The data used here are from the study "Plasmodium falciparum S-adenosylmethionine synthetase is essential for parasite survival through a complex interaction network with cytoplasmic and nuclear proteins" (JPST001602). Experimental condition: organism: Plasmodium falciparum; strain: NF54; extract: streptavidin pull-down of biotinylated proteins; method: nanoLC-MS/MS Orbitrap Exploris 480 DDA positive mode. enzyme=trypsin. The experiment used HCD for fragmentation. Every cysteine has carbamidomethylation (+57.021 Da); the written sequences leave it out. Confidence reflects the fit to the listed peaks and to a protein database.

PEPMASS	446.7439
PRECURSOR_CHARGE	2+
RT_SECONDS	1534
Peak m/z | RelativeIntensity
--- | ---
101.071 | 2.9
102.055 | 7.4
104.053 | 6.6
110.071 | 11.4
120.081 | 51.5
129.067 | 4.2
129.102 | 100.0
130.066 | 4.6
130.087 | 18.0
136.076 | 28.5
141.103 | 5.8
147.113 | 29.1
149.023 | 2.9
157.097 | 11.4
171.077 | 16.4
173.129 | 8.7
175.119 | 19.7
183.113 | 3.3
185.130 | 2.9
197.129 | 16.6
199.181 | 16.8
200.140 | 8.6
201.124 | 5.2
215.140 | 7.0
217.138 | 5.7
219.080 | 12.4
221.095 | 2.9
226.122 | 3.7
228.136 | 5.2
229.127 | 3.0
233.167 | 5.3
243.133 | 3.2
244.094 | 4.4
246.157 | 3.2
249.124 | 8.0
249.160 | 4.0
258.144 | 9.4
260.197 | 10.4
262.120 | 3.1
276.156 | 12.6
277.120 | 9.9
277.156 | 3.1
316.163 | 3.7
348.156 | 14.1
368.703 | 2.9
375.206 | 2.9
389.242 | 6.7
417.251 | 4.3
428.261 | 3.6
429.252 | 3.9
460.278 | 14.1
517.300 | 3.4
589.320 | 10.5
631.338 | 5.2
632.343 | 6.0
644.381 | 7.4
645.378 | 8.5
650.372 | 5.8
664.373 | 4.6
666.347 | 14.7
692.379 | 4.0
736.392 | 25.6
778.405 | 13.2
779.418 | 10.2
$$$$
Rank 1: GVFEAIEK (99%)
Calculated monoisotopic mass: 891.4702 Da
Precursor mass error: +3.4 ppm
Bonds covered: 6 of 7
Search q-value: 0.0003
Residues the ladder does not order: G1-V2
Fragment annotation: 147.113 y1+ | 276.156 y2+ | 389.242 y3+ | 460.278 y4+ | 589.320 y5+ | 736.392 y6+ | 368.703 y6++ | 157.097 b2+ | 130.087 y1-NH3+ | 258.144 y2-H2O+ | 129.102 a2+ | 185.130 int(AI) | 215.140 int(IE-CO) | 243.133 int(IE) | 249.124 int(FE-CO) | 277.120 int(FE) | 348.156 int(FEA) | 102.055 E immonium | 120.081 F immonium